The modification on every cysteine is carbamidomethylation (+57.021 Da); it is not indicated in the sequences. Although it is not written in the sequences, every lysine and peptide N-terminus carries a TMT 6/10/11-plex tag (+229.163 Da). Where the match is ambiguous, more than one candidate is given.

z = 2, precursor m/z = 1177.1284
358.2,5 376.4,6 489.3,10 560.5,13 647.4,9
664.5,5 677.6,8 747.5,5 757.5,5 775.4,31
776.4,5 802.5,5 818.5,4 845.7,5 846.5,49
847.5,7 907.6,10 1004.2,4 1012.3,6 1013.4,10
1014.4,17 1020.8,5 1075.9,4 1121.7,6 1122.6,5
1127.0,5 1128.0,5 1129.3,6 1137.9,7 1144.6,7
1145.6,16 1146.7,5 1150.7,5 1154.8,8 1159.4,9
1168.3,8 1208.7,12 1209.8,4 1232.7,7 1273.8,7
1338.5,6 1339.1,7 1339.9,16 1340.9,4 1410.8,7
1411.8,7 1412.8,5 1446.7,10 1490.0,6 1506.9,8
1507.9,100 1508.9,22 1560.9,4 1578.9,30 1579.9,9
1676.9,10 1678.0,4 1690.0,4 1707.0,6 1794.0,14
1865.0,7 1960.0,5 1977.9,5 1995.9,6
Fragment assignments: y1 = 376.4; b2 or y2 = 489.3; b3 = 560.5; b4 = 647.4; y4 = 677.6; a5 = 747.5; b5-H2O = 757.5; b5 = 775.4; b5+i = 776.4; a6 = 818.5; b6 = 846.5; b6+i = 847.5; y6 = 907.6; b8 = 1014.4; y7 = 1020.8; y8 = 1121.7; y8+i = 1122.6; b9 = 1145.6; b9+i = 1146.7; p-H2O(2+) = 1168.3; y9 = 1208.7; y9+i = 1209.8; b10 = 1232.7; y10 = 1339.9; y10+i = 1340.9; y11 = 1410.8; y11+i = 1411.8; b12 = 1446.7; y12-H2O = 1490.0; y12 = 1507.9; y12+i = 1508.9; y13-H2O = 1560.9; y13 = 1578.9; y13+i = 1579.9; b14 = 1676.9; b14+i = 1678.0; y14-NH3 = 1690.0; y14 = 1707.0; y15 = 1794.0; b17-H2O = 1960.0
Peptide candidates:
#1 QMASQAPAMSTLTESTLK (0.99)
Modified residues: only the fixed ones
Precursor mass error: -0.5 ppm
Share of listed intensity explained: 77%
Species: Mus musculus
Measured neutral mass: 2352.242 Da

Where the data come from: The biological source of the sample is Mus musculus. The sample: strain: CL4 TCR transgenic BALB/c; material: CD8+ cytotoxic T cells; medium: IL-2 medium; extract: streptavidin pull-down of APEX2 biotinylated proteins. The protease used was trypsin. Fragmentation: CID; instrument: Orbitrap Fusion. MS2 resolution: low (0.5 m/z tolerance).